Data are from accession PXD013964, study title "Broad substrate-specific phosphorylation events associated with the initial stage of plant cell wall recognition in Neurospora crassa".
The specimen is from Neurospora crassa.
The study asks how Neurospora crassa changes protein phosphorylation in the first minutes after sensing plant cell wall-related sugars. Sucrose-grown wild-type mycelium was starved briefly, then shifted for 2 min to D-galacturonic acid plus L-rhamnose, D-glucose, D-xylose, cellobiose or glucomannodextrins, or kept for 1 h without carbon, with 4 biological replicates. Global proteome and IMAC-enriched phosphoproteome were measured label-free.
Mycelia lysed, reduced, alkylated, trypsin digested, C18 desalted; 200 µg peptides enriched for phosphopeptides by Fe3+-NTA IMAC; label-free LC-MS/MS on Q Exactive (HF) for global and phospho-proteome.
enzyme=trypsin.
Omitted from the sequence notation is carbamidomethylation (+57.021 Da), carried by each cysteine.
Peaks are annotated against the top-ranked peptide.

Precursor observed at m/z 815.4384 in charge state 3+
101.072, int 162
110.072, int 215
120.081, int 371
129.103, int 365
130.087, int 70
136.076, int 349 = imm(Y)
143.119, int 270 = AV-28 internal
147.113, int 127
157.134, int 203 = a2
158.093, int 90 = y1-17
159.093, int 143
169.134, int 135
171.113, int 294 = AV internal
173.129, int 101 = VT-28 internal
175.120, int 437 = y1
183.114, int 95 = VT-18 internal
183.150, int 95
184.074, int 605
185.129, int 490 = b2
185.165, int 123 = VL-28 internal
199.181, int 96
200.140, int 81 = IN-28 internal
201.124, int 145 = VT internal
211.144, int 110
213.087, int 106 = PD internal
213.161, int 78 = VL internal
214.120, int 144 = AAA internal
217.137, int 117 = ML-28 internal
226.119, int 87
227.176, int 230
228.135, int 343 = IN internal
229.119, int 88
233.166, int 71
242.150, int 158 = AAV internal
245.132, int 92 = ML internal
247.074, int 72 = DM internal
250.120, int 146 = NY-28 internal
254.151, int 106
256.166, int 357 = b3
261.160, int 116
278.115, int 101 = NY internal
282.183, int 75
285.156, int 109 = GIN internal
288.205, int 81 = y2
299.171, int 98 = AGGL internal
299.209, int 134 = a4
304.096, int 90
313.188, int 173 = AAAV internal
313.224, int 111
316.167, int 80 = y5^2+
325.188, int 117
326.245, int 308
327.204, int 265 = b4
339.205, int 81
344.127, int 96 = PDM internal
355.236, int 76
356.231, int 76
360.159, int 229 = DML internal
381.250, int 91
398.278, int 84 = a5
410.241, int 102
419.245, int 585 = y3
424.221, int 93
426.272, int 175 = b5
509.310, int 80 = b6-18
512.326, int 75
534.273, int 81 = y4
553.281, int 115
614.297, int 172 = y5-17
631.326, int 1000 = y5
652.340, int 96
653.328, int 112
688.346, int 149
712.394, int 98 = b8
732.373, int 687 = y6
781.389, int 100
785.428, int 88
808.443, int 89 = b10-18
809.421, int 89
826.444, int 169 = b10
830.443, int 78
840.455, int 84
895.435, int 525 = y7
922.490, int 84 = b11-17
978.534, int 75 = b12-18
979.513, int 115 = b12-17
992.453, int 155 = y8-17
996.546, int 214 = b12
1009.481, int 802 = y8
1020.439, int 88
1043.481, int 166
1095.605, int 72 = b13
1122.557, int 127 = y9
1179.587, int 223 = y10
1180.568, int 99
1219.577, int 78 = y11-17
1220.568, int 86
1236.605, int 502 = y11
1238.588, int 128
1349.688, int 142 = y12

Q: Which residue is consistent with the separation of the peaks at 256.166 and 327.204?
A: The gap amounts to 71.038; the matching residue is alanine (A) at residue mass 71.037.

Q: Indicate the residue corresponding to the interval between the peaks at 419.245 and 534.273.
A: The spacing comes out at 115.028. That corresponds to aspartate (D), residue mass 115.027.

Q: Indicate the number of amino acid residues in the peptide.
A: 25 amino acid residues.

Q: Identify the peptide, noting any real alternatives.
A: LAAAVTNAGGLGVLGGINYTPDMLR
Assignment confidence: near certain

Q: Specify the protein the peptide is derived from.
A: Oxidoreductase (NCU09931, F5H9K1), residues 34 to 58.